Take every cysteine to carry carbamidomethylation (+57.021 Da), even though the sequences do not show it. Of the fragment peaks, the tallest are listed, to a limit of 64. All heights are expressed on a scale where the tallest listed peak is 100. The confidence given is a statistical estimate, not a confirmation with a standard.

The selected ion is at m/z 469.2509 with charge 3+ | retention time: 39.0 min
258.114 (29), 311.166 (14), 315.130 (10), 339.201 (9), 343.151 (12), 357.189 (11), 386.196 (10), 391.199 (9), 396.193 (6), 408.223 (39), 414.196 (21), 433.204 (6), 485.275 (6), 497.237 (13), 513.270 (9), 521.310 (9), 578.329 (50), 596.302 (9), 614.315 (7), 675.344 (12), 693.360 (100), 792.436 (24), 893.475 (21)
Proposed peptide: ADAVGVTVDGLFNK (confident)
Elemental formula: C62H100N16O21
Theoretical neutral mass: 1404.7249 Da
Assignments:
258.114 29 unassigned
311.166 14 unassigned
315.130 10 unassigned
339.201 9 unassigned
343.151 12 unassigned
357.189 11 unassigned
386.196 10 unassigned
391.199 9 y3-17
396.193 6 b5-18
408.223 39 y3
414.196 21 b5
433.204 6 unassigned
485.275 6 a6
497.237 13 unassigned
513.270 9 b6
521.310 9 y4
578.329 50 y5
596.302 9 b7-18
614.315 7 b7
675.344 12 y6-18
693.360 100 y6
792.436 24 y7
893.475 21 y8

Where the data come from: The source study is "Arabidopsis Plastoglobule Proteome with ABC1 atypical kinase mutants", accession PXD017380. The specimen is from Arabidopsis thaliana. Sample details: strain: Col-0; time: 2.5 weeks growth; medium: soil, 16 hour photoperiod. Proteolysis: trypsin. Acquired on Q Exactive.